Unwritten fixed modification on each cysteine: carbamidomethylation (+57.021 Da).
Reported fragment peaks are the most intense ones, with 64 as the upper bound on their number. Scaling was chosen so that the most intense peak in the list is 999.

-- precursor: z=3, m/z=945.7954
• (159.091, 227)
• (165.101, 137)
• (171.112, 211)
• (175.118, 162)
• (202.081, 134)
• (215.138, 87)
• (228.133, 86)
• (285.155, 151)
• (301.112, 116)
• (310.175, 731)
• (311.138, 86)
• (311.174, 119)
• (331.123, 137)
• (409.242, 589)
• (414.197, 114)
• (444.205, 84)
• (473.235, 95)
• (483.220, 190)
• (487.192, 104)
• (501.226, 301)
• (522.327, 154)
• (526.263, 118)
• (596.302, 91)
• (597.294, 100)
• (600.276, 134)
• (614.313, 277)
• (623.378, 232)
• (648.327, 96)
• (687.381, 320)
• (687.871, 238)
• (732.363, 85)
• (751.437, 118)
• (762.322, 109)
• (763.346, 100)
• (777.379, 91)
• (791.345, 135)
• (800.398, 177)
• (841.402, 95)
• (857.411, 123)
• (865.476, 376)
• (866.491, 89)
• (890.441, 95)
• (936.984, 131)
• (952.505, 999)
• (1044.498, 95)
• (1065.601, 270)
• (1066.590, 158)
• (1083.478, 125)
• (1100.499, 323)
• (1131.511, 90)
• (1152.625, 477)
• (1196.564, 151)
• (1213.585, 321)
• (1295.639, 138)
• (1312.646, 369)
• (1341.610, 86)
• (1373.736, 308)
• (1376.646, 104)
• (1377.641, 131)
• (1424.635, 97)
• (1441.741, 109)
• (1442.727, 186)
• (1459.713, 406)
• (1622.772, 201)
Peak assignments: 310.175 = y2 +YK; 409.242 = y3 +V; 522.327 = y4 +I; 623.378 = y5 +T; 751.437 = y6 +Q; 865.476 = y7 +N; 952.505 = y8 +S; 1065.601 = y9 +L; 1152.625 = y10 +S; 1312.646 = y11 +C; 1459.713 = y12 +F; 1622.772 = y13 +Y; 171.112 = b2 +AV; 285.155 = b3 +N; 501.226 = b5 +SE; 614.313 = b6 +I; 800.398 = b7 +W; 857.411 = b8 +G; 1100.499 = b10 +NE; 1213.585 = b11 +L; 1376.646 = b12 +Y; 1295.639 = y11-NH3; 648.327 = y11-NH3^2+; 1441.741 = y12-H2O; 483.220 = b5-H2O; 596.302 = b6-H2O; 597.294 = b6-NH3; 1083.478 = b10-NH3; 1196.564 = b11-NH3; 473.235 = a5; 202.081 = NS internal; 215.138 = TI internal; 301.112 = GNE internal; 311.138 = YF internal; 331.123 = NSE internal; 414.197 = GNEL internal; 444.205 = NSEI internal; 487.192 = WGNE internal; 159.091 = imm W; 1377.641 = b12 M+1
Best candidate: AVNSEIWGNELYFCSLSNQTIVYK
Est. probability: 0.99
Alternatives: none in contention
Molecular formula: C128H191N31O40S
Precursor mass error: +2.1 ppm
Intensity explained: 74%
Bond coverage: 19 of 23

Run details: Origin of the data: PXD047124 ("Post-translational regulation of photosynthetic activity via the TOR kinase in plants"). Sample organism: Nicotiana benthamiana. Sample details: material: leaf; treatment: biotin labelling; time: 2 h; extract: streptavidin enrichment of biotinylated proteins. Proteolytic enzyme: trypsin. Measured on Q Exactive (HCD).